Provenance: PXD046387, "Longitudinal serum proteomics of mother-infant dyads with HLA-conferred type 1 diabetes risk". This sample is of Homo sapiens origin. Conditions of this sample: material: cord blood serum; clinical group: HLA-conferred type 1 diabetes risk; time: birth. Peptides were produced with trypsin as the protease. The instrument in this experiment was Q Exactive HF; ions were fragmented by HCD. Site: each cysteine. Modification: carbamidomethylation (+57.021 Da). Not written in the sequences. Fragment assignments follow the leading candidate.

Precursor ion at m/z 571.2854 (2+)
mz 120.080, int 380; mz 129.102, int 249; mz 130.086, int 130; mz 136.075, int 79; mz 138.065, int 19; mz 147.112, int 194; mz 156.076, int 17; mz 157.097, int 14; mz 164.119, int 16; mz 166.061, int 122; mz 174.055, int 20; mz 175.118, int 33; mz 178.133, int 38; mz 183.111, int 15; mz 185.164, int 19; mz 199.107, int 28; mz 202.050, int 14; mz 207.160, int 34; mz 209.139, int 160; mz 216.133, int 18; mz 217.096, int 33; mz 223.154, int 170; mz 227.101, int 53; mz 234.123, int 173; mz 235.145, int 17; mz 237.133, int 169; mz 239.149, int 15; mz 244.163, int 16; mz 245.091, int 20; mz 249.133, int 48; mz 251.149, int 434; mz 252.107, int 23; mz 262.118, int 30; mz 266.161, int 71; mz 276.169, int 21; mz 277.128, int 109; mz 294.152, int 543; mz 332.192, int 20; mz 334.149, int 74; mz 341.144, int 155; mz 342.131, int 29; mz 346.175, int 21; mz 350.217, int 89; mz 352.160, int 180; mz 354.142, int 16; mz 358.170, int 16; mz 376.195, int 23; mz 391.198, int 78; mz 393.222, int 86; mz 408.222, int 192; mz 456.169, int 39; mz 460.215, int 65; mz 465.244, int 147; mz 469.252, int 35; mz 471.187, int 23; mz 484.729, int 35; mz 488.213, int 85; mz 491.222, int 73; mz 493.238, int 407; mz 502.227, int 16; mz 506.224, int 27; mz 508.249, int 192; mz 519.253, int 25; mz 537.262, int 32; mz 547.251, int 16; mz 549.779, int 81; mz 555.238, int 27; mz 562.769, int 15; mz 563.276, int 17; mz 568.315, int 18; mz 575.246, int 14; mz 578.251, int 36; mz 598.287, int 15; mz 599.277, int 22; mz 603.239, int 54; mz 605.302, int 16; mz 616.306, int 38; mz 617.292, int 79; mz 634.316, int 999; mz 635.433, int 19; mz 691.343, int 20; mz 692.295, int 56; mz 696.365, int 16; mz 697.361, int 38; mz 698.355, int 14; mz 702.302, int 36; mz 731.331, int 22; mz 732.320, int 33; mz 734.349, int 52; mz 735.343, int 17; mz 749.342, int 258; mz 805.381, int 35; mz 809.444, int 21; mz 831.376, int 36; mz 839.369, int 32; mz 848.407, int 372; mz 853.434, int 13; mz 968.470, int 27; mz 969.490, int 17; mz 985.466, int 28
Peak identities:
147.11,y1 +K
408.22,y3 +NF
537.26,y4 +E
634.32,y5 +P
749.34,y6 +D
848.41,y7 +V
985.47,y8 +H
493.24,y8^2+
157.10,b1 +[Carbamyl]-L
294.15,b2 +H
393.22,b3 +V
508.25,b4 +D
605.30,b5 +P
734.35,b6 +E
130.09,y1-17
276.17,y2-18
391.20,y3-17
519.25,y4-18
616.31,y5-18
617.29,y5-17
731.33,y6-18
732.32,y6-17
484.73,y8-17^2+
129.10,a1
266.16,a2
562.77,parent-17^2+
199.11,int. PE-28
209.14,int. HV-28
227.10,int. PE
234.12,int. NF-28
237.13,int. HV
262.12,int. NF
341.14,int. PEN
352.16,int. HVD
456.17,int. DPEN
488.21,int. PENF
120.08,imm. F
Assignment: [Carbamyl]-LHVDPENFK
How sure: probable
Could also be: none
Modifications: carbamylation on the N-terminus
Calculated mass: 1140.5564 Da
Mass error: -0.1 ppm
Matched intensity: 68%
Cleavages seen: 7 of 8
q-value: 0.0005
Order not fixed by the main ion series: N7-F8